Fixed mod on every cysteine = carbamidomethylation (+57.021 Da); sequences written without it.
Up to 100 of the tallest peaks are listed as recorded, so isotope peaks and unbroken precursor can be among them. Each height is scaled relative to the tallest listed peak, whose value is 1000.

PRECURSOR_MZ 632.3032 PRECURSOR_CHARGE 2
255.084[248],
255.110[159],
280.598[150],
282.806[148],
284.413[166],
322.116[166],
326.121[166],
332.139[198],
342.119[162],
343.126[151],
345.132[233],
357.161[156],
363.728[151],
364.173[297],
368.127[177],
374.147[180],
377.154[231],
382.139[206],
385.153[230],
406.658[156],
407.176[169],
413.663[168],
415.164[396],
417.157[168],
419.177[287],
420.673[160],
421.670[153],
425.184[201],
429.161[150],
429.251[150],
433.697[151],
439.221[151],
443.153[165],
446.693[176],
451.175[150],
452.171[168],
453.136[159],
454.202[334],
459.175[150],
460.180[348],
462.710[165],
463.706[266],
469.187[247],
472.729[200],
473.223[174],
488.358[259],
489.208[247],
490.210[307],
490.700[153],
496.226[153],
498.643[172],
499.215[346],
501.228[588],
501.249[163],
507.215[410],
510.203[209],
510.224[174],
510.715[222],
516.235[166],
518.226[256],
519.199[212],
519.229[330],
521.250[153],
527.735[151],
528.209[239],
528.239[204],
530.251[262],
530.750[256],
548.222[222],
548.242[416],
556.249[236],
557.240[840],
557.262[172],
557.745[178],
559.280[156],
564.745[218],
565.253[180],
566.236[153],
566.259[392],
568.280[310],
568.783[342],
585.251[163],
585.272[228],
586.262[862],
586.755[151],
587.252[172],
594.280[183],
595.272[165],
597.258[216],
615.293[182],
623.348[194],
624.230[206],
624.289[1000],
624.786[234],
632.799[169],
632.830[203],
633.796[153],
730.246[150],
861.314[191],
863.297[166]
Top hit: not identified
Observed mass: 1262.592 Da

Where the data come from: The sample material stems from Homo sapiens. Recorded for this sample: strain: FreeStyle 293-F; material: cells; treatment: vehicle (DMSO); time: 10 min. The proteins had been digested by trypsin.